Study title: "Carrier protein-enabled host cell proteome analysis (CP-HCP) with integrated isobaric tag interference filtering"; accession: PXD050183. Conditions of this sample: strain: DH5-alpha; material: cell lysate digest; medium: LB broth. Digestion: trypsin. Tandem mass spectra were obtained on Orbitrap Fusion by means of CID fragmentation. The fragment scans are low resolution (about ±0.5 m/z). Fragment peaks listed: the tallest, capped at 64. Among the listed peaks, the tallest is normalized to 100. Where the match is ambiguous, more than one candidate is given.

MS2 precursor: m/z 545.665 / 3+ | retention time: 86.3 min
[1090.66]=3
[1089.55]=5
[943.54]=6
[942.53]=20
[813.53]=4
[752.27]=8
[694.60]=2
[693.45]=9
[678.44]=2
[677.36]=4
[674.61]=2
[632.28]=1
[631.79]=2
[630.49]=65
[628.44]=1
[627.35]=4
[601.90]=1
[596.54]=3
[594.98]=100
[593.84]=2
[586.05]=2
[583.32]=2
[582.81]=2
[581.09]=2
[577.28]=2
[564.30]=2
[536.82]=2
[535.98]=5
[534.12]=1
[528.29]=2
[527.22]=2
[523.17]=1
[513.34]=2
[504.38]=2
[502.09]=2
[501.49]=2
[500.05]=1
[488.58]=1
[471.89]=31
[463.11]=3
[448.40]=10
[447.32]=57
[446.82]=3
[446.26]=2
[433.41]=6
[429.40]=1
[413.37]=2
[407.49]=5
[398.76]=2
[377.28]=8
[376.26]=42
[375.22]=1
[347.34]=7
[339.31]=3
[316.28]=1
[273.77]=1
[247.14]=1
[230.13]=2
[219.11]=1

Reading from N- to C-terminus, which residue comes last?
Lysine, symbol K.

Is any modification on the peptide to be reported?
Yes. Modification(s): a TMT 6/10/11-plex tag on the N-terminus and a TMT 6/10/11-plex tag on K10.

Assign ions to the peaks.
{"y4++": 347.34, "y1": 376.26, "y1 M+1": 377.28, "b5++": 407.49, "y2": 447.32, "y2 M+1": 448.40, "b6++": 471.89, "b8++": 594.98, "b4": 627.35, "b4 M+1": 628.44, "b9++": 630.49, "y4": 693.45, "y4 M+1": 694.60, "b5": 813.53, "b6": 942.53, "b6 M+1": 943.54, "b7": 1089.55, "b7 M+1": 1090.66}

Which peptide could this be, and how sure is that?
(+229.16)-ALVNWEFVAK(+229.16)
Match confidence: almost certain, 99%